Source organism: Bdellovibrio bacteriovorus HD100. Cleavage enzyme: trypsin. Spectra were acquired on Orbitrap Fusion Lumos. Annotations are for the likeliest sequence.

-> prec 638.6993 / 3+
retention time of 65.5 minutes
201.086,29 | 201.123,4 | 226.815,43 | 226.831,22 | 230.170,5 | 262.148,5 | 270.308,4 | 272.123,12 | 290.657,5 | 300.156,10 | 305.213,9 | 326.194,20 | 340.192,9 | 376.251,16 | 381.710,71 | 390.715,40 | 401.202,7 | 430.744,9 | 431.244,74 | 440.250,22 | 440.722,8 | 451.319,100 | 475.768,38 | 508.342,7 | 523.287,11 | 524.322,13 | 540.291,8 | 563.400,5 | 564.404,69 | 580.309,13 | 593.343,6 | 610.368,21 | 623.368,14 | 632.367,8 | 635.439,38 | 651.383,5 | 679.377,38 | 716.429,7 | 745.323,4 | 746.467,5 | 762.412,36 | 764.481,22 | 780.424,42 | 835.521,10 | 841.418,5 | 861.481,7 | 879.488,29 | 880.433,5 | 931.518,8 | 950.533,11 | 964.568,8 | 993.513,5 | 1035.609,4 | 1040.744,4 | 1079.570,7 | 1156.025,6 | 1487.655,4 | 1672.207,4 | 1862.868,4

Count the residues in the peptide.
Residue count: 13.

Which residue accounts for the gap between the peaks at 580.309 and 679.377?
gap=99.068; residue=valine (V); residue mass=99.068

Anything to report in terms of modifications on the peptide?
Yes, the following: a TMTpro tag on the N-terminus, oxidation on M2 and a TMTpro tag on K13.

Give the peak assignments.
451.319  y1 +K[+304.2071]
564.404  y2 +L
635.439  y3 +A
764.481  y4 +E
835.521  y5 +A
964.568  y6 +E
1035.609  y7 +A
376.251  b1 +[+304.2071]-A
523.287  b2 +M[+15.9949]
580.309  b3 +G
679.377  b4 +V
780.424  b5 +T
879.488  b6 +V
950.533  b7 +A
1079.570  b8 +E
746.467  y4-H2O
716.429  b5-CH4SO
762.412  b5-H2O
861.481  b6-H2O
651.383  a4
201.086  internal-AE
201.123  internal-VT
272.123  internal-AEA
300.156  internal-VAE
401.202  internal-TVAE
305.213  whole tag

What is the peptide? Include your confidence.
- [+304.2071]-AM[+15.9949]GVTVAEAEALK[+304.2071] 99%

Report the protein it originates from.
Fimbrial assembly protein (AZI87_17810, A0A161P9L3), residues 225 to 237; number of other genes with the same peptide: 2.

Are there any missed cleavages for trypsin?
There are none.